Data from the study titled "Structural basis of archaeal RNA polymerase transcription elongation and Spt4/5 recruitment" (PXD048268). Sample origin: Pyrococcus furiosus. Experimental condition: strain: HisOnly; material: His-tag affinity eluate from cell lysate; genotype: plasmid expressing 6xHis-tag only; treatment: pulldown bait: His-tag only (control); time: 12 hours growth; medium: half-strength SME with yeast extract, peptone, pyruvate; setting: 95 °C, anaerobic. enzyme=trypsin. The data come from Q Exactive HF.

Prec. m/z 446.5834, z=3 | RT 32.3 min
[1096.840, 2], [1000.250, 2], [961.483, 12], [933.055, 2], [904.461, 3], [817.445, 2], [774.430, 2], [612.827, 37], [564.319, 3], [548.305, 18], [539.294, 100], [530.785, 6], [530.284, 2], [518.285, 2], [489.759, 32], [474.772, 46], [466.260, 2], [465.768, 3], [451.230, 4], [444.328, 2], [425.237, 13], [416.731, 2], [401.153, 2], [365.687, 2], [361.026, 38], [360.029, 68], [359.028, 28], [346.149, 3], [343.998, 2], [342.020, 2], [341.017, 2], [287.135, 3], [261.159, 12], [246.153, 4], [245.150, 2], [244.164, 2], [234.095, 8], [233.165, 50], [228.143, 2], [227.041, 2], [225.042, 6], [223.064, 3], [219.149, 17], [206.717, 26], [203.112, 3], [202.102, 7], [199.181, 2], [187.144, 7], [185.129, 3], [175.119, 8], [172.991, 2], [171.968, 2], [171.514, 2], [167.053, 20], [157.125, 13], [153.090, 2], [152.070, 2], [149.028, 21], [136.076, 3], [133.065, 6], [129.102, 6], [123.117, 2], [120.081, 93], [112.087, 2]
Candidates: {"LFVGSNRIFRE": "firm, 99%"}
PTMs: none | Theoretical neutral mass: 1336.7252 Da | Mass error: +2.4 ppm | Share of listed intensity explained: 46% | Bonds covered: 5 of 10 | From protein: DUF655 domain-containing protein (PFDSM3638_09365, A0A5C0XXH2) | Protein's organism: Pyrococcus furiosus | Neutral mass: 1336.728 Da | Residues the ladder does not order: G4-R7, F9-E11
Matched peaks: 112.087 (Imm-R-NH3), 120.081 (Imm-F), 233.165 (a2+), 261.159 (b2+), 287.135 (y2-NH3+), 451.230 (y3+), 489.759 (y8++), 530.284 (y9-H2O++), 530.785 (y9-NH3++), 539.294 (y9++), 564.319 (y4+), 612.827 (y10++), 774.430 (b7+), 904.461 (y7-NH3+), 961.483 (y8-NH3+)